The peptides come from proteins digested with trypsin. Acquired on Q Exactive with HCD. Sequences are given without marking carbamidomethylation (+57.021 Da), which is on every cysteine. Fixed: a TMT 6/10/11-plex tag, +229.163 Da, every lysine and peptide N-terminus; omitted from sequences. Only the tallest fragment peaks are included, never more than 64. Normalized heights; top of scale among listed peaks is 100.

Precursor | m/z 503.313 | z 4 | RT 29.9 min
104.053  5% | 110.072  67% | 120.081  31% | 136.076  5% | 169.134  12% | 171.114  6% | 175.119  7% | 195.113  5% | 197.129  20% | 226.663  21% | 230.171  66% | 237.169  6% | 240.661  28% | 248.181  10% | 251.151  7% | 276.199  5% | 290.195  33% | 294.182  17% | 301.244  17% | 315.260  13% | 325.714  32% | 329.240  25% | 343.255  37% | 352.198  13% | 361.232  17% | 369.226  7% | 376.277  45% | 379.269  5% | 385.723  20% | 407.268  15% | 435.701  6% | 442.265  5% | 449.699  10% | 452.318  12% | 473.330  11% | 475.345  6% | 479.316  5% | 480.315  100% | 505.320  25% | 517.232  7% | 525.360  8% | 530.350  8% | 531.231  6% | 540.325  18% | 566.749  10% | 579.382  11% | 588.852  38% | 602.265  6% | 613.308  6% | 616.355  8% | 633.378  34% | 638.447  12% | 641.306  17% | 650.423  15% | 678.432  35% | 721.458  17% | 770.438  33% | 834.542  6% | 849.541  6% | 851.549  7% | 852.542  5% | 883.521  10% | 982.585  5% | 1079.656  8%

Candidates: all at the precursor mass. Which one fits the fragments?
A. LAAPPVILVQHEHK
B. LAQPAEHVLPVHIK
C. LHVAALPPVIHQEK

LHVAALPPVIHQEK (C). The b and y ions that match come to 2 for A, 2 for B and 20 for C.

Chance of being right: 0.99
Peak labels:
  110.072 Imm-H
  169.134 internal PV-CO
  171.114 internal VA
  195.113 internal PP
  197.129 internal PV
  230.171 tag ion
  240.661 b2^2+
  251.151 internal IH
  290.195 b3^2+
  294.182 internal PPV
  315.260 a1
  325.714 b4^2+
  343.255 b1
  361.232 b5^2+
  376.277 y1
  385.723 y4^2+
  407.268 internal LPPV
  442.265 y5^2+
  452.318 a2
  480.315 b2
  505.320 y2
  540.325 y7^2+
  579.382 b3
  588.852 y8^2+
  616.355 y3-NH3
  633.378 y3
  650.423 b4
  721.458 b5
  770.438 y4
  834.542 b6
  883.521 y5
  982.585 y6
Apparently also in the isolation window: VPVIPPR, charge 2, m/z 503.84; its peaks: y1 175.119, y3 369.226, b3 525.360, b4 638.447, y6 678.432